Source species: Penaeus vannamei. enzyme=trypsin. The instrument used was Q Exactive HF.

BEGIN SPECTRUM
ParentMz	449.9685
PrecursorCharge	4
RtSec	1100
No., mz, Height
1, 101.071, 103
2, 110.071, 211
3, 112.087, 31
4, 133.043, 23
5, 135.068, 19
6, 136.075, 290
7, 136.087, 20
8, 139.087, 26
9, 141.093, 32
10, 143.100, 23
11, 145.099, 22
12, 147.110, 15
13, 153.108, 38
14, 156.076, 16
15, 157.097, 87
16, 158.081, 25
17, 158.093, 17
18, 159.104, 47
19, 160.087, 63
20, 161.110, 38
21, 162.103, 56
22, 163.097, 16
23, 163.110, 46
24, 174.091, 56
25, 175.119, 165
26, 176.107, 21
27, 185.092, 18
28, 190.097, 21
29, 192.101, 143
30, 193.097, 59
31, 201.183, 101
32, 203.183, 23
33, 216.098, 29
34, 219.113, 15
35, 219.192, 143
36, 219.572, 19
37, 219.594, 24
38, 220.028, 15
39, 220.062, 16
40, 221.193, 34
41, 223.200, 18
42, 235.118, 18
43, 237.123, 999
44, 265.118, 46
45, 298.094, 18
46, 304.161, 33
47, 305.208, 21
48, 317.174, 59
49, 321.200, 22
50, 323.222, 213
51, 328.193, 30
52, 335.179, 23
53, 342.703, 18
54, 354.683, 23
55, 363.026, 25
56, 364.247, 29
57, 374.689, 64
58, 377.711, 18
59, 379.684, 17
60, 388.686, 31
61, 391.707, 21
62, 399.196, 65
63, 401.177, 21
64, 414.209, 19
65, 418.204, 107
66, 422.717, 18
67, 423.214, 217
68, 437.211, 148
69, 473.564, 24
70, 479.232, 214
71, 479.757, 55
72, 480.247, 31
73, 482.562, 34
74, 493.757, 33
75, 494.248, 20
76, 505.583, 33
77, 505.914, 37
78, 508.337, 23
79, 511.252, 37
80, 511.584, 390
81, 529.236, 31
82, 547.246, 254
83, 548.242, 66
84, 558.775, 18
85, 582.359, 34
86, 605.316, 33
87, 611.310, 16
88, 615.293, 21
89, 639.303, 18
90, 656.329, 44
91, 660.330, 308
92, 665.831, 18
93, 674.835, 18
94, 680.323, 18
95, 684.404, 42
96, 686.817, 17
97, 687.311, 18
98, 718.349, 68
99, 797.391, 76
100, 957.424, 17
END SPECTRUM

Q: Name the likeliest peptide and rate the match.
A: [iTRAQ8plex]-TYPSSC[Carbamidomethyl]HLENER
Certainty: 0.99
Alternative assignments: none close

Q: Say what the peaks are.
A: 175.12 [y1 +R], 304.16 [y2 +E], 418.20 [y3 +N], 547.25 [y4 +E], 660.33 [y5 +L], 797.39 [y6 +H], 399.20 [y6²⁺], 957.42 [y7 +C[Carbamidomethyl]], 158.09 [y1-NH3], 401.18 [y3-NH3], 529.24 [y4-H2O], 110.07 [Imm-H], 112.09 [Imm-R-NH3], 133.04 [Imm-C(cam)], 136.08 [Imm-Y]

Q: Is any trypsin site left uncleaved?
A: The peptide contains none.

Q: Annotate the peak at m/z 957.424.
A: m/z 957.424 is labelled y7, which refers to the last 7 residues (CHLENER), charge 1+.

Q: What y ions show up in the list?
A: y1, y2, y3, y4, y5, y6 and y7.